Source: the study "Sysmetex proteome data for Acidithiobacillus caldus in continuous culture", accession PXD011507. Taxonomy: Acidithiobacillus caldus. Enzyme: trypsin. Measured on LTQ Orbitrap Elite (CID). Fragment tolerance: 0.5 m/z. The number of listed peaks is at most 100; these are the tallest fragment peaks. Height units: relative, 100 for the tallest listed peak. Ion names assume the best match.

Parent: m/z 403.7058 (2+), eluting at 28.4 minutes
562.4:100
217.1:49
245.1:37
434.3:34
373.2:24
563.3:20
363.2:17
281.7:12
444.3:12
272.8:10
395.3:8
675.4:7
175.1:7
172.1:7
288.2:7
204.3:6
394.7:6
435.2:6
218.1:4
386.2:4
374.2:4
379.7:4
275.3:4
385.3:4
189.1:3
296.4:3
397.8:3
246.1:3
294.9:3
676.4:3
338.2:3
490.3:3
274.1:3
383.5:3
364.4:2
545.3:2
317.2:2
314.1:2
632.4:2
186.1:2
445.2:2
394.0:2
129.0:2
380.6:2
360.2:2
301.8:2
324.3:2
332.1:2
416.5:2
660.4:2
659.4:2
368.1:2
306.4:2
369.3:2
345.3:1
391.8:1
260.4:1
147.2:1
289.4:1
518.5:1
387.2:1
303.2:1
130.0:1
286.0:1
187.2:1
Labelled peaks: 175.1 y(1), 363.2 y(3), 434.3 y(4), 562.4 y(5), 281.7 y(5) 2+, 675.4 y(6), 338.2 y(6) 2+, 245.1 b(2), 373.2 b(3), 444.3 b(4), 632.4 b(6), 288.2 y(2)-H2O, 545.3 y(5)-NH3, 217.1 a(2), 364.4 y(3) 13C, 374.2 b(3) 13C, 435.2 y(4) 13C, 445.2 b(4) 13C, 563.3 y(5) 13C, 676.4 y(6) 13C
Best match: MIQAGMR (confidence 99%)
Mods: none
Theoretical neutral mass: 805.3939 Da
Residues the ladder does not order: G5-M6